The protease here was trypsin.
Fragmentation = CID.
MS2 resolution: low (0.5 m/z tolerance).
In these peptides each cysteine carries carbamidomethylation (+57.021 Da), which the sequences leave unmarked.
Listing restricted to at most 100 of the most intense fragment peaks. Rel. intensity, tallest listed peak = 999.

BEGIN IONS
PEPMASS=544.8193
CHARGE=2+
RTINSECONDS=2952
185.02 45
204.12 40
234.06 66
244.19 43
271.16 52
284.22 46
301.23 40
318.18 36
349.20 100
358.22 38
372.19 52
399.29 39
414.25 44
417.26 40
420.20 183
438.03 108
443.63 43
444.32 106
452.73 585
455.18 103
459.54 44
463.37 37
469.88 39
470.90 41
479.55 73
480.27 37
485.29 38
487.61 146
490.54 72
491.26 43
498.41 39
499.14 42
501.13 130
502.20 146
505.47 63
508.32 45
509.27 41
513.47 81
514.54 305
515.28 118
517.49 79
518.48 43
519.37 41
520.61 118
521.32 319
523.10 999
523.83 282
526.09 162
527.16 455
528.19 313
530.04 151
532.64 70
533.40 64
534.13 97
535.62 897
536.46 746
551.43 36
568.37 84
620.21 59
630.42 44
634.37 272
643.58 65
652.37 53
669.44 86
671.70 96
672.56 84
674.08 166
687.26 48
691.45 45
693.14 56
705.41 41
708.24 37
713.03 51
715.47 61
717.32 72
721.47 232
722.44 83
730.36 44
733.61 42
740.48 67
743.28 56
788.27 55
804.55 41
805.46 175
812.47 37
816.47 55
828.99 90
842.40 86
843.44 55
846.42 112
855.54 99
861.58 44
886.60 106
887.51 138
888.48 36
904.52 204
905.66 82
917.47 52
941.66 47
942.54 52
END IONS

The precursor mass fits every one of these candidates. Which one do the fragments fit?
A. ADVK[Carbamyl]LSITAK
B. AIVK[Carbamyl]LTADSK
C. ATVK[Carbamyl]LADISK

Select B (AIVK[Carbamyl]LTADSK).

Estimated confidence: strong
Peak assignments:
| m/z | ion |
|---|---|
| 535.62 | p-H2O 2+ |
| 452.73 | y_8 2+ |
| 521.32 | y_5 |
| 634.37 | y_6 |
| 904.52 | y_8 |
| 420.20 | y_4 |
| 805.46 | y_7 |
| 887.51 | y_8-NH3 |
| 455.18 | b_4 |
| 349.20 | y_3 |
| 855.54 | b_8 |
| 669.44 | b_6 |
| 568.37 | b_5 |
| 905.66 | y_8 isotope |
| 740.48 | b_7 |
| 942.54 | b_9 |
| 284.22 | b_3 |
| 888.48 | y_8-NH3 isotope |
| 551.43 | b_5-NH3 |